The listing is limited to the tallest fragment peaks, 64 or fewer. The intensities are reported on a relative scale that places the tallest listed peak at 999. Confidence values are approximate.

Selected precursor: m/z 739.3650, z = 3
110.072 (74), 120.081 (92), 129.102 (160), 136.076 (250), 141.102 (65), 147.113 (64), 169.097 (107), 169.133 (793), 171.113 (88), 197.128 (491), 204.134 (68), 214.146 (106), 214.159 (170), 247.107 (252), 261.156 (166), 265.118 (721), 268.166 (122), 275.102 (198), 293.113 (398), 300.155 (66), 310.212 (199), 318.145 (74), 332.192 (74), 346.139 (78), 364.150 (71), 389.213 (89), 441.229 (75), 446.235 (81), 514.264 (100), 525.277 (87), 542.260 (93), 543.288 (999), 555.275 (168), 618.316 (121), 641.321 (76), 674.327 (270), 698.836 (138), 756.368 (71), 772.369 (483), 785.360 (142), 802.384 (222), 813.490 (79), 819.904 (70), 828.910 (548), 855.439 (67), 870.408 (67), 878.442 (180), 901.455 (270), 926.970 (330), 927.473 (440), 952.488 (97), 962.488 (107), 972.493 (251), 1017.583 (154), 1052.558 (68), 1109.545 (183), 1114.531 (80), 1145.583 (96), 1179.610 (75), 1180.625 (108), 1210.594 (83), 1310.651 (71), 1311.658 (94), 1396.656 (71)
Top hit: EYAPVIFDATHAVQMPGGAGGK (prob. 99%)
Monoisotopic mass: 2215.0732 Da
Precursor error: -0.0 ppm
Residues whose order the peaks leave open: E1-Y2
What each peak is:
110.072 74 immonium H
120.081 92 immonium F
129.102 160 y1-H2O
136.076 250 immonium Y
141.102 65 int. AP-CO
147.113 64 y1
169.097 107 int. AP
169.133 793 int. PV-CO
171.113 88 int. AV
197.128 491 int. PV
204.134 68 y2
214.146 106 ?
214.159 170 ?
247.107 252 ?
261.156 166 y3
265.118 721 a2
268.166 122 int. APV
275.102 198 b2-H2O
293.113 398 b2
300.155 66 ?
310.212 199 int. PVI
318.145 74 ?
332.192 74 y4
346.139 78 b3-H2O
364.150 71 b3
389.213 89 y5
441.229 75 ?
446.235 81 y6
514.264 100 ?
525.277 87 ?
542.260 93 b5-H2O
543.288 999 y7
555.275 168 y12 2+
618.316 121 y19 3+
641.321 76 y14 2+
674.327 270 y8
698.836 138 y15 2+
756.368 71 ?
772.369 483 y16 2+
785.360 142 y9-NH3
802.384 222 y9
813.490 79 ?
819.904 70 y17-H2O 2+
828.910 548 y17 2+
855.439 67 ?
870.408 67 ?
878.442 180 y18 2+
901.455 270 y10
926.970 330 y19 2+
927.473 440 y19 2+ M+1
952.488 97 ?
962.488 107 y20 2+
972.493 251 y11
1017.583 154 ?
1052.558 68 ?
1109.545 183 y12
1114.531 80 ?
1145.583 96 ?
1179.610 75 ?
1180.625 108 ?
1210.594 83 y13
1310.651 71 ?
1311.658 94 ?
1396.656 71 y15

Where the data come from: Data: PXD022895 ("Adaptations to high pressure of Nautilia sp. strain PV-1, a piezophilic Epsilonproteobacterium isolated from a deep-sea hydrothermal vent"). The sample was taken from Nautilia sp. PV-1. Digested with trypsin. Data acquired on Q Exactive HF.